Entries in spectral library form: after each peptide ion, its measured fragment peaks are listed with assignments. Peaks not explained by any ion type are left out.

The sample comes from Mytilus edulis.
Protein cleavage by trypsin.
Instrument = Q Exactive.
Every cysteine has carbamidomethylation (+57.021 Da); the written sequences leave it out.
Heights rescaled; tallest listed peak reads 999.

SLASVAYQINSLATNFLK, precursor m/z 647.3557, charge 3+
#1 136.075,456 <immonium Y>
#2 147.112,138 <y1+>
#3 173.128,999 <a2+>
#4 187.109,48 <int SV>
#5 201.122,486 <b2+>
#6 207.113,62 <int AY-CO>
#7 216.096,122 <int TN>
#8 235.107,58 <int AY>
#9 240.133,123 <int ASV-H2O>
#10 258.145,110 <int ASV>
#11 260.198,45 <y2+>
#12 261.159,59 <y4++>
#13 262.119,49 <int NF>
#14 272.159,91 <b3+>
#15 287.134,53 <int ATN>
#16 292.129,120 <int YQ>
#17 329.182,68 <int ASVA>
#18 341.178,84 <b4-H2O+>
#19 363.167,86 <int AYQ>
#20 434.204,64 <int ATNF>
#21 504.278,71 <y9++>
#22 511.282,72 <b6-H2O+>
#23 521.305,82 <y4+>
#24 622.353,283 <y5+>
#25 693.394,409 <y6+>
#26 806.465,74 <y7+>
#27 893.501,368 <y8+>
#28 989.527,75 <y9-H2O+>
#29 1007.551,326 <y9+>
#30 1120.632,114 <y10+>
Confidence: 99%

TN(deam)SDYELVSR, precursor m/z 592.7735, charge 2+
#1 84.044,338 <immonium E-H2O>
#2 86.096,999 <immonium L/I>
#3 88.039,129 <immonium D>
#4 102.055,153 <immonium E>
#5 136.075,760 <immonium Y>
#6 158.092,107 <y1-NH3+>
#7 175.118,352 <y1+>
#8 189.087,220 <a2+>
#9 217.081,290 <b2+>
#10 262.148,145 <y2+>
#11 361.217,139 <y3+>
#12 474.302,339 <y4+>
#13 603.343,363 <y5+>
#14 766.403,431 <y6+>
#15 881.427,184 <y7+>
#16 968.461,508 <y8+>
#17 1083.484,51 <y9+>
Confidence: 99%